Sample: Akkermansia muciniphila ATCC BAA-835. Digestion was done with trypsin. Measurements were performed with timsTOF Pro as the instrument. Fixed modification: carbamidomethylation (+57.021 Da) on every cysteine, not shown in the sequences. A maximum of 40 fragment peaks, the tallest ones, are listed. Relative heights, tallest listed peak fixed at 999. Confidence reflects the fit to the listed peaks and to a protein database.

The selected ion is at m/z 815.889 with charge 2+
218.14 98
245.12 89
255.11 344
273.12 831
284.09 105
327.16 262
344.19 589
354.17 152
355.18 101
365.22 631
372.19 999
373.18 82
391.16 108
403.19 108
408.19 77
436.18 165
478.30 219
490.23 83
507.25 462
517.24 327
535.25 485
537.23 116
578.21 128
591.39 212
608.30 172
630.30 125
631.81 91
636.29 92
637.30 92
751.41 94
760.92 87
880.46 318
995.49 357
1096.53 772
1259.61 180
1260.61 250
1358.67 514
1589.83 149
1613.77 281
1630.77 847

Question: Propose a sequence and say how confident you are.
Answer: GGSAVYTDECLLFAK (prob. 0.99)

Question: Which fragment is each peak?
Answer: a4 = 245.12 | b4-H2O = 255.11 | b4 = 273.12 | a5 = 344.19 | b5-H2O = 354.17 | y3 = 365.22 | b5 = 372.19 | y4 = 478.30 | a6 = 507.25 | b6-H2O = 517.24 | b6 = 535.25 | y5 = 591.39 | a7 = 608.30 | y10^2 = 630.30 | b7 = 636.29 | y6 = 751.41 | y7 = 880.46 | y8 = 995.49 | y9 = 1096.53 | y10 = 1259.61 | y10+i = 1260.61 | y11 = 1358.67 | precursor = 1630.77